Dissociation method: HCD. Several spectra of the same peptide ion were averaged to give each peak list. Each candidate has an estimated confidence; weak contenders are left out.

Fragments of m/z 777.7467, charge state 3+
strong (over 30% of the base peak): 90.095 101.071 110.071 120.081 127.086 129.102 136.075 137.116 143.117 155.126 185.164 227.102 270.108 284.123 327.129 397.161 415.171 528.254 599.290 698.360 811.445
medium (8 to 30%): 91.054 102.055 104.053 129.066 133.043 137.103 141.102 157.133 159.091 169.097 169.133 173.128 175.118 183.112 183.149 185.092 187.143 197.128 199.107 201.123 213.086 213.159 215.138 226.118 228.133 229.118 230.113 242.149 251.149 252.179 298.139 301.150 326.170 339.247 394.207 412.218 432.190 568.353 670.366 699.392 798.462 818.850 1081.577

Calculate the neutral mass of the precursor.
Multiplying (m/z − 1.00728) by 3 gives a neutral mass of 2330.218 Da.

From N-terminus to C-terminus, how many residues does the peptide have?
The peptide has 22 residues.

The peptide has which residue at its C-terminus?
Lysine [K].

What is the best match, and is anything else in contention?
NYHIAVLPGDGIGPEVMTQALK(+8)
Reliability: 99%

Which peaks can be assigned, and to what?
m/z 110.07: imm H
m/z 136.08: imm Y
m/z 415.17: b3
m/z 137.12: y1-H2O
m/z 698.36: b6
m/z 599.29: b5
m/z 284.12: GPE internal
m/z 327.13: PGDG internal
m/z 528.25: b4
m/z 101.07: imm Q
m/z 155.13: y1
m/z 397.16: b3-H2O
m/z 270.11: PGD internal
m/z 811.45: b7
m/z 326.17: PEV internal
m/z 102.06: imm E
m/z 568.35: y5
m/z 798.46: y7
m/z 699.39: y6
m/z 104.05: imm M
m/z 1081.58: y10
m/z 301.15: TQA internal
m/z 339.25: y3
m/z 228.13: GIG internal
m/z 432.19: MTQA internal
m/z 670.37: a6

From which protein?
3-isopropylmalate dehydrogenase (leuB, P30125), residues 4 to 25.

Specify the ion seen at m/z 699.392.
Ion y6 is the peak at m/z 699.392: the last 6 residues (MTQALK), charge 1+.

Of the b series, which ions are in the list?
b3, b4, b5, b6 and b7.

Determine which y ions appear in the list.
y1, y3, y5, y6, y7 and y10.